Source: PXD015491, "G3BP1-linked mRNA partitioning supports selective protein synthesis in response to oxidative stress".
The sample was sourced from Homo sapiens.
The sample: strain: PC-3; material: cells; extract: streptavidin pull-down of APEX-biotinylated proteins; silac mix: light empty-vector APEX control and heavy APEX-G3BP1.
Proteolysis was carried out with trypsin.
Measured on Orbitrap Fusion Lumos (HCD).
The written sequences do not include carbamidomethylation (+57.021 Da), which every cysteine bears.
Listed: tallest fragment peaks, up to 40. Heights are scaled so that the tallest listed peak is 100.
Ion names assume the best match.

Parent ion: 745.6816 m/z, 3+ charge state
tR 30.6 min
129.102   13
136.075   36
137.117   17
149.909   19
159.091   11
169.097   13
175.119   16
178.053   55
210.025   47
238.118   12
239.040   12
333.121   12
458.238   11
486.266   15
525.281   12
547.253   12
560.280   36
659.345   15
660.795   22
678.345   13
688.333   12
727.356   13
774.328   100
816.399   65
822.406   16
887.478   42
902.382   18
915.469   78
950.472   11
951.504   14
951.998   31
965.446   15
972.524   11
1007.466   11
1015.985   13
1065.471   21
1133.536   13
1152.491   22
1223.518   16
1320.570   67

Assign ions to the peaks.
ion	m/z
y1 +R	175.12
y6	774.33
y7 +Q	902.38
y9 +SY	1152.49
y10 +A	1223.52
y11 +P	1320.57
y11²⁺	660.80
b5	525.28
b6 +Y	688.33
b7 +Q	816.40
b8 +V	915.47
b8²⁺	458.24
a8	887.48
internal PA	169.10
internal PASYQ	547.25
imm. Y	136.08

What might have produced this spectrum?
#1 ARPEAYQVPASYQPDEEER: high

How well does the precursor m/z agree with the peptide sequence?
Calculation gives m/z 745.6819, hence an error of -0.5 ppm.

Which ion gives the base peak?
At m/z 774.328: y6, corresponding to the last 6 residues (PDEEER), charge 1+.

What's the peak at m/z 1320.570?
At m/z 1320.570 the ion is y11, which denotes the last 11 residues (PASYQPDEEER), charge 1+.

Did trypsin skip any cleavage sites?
It has none.